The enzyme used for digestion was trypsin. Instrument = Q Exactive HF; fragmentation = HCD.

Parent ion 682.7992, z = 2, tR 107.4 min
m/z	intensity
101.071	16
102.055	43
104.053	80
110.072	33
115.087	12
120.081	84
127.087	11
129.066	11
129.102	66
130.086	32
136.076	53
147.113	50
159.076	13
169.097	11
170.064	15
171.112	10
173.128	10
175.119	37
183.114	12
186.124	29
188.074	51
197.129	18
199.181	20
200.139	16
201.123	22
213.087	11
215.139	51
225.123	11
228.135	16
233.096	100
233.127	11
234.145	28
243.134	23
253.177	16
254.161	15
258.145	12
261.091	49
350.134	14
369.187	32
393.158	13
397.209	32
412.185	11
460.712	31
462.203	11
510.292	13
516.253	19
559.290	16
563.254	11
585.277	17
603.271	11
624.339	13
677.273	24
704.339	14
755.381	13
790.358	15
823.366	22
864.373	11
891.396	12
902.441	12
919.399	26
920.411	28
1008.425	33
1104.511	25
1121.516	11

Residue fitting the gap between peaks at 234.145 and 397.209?
The interval measures 163.064 and matches tyrosine (Y), residue mass 163.063.

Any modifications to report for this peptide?
No, nothing to report.

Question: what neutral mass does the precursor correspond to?
The calculation (m/z − 1.00728) × 2 returns 1363.584 Da.

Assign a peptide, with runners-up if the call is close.
MESDFMNLYSK (very high)

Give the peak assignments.
102.055 [E immonium] | 104.053 [M immonium] | 120.081 [F immonium] | 129.102 [y1-H2O+] | 130.086 [y1-NH3+] | 136.076 [Y immonium] | 147.113 [y1+] | 233.096 [a2+] | 234.145 [y2+] | 261.091 [b2+] | 350.134 [int. SDF] | 369.187 [y6-H2O++] | 393.158 [int. FMN] | 397.209 [y3+] | 510.292 [y4+] | 624.339 [y5+] | 755.381 [y6+] | 902.441 [y7+] | 1104.511 [y9+]

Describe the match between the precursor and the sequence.
By calculation the m/z is 682.7967, which means an error of +3.7 ppm.

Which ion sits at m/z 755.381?
m/z 755.381 is assigned as y6+, that is, the last 6 residues (MNLYSK), charge 1+.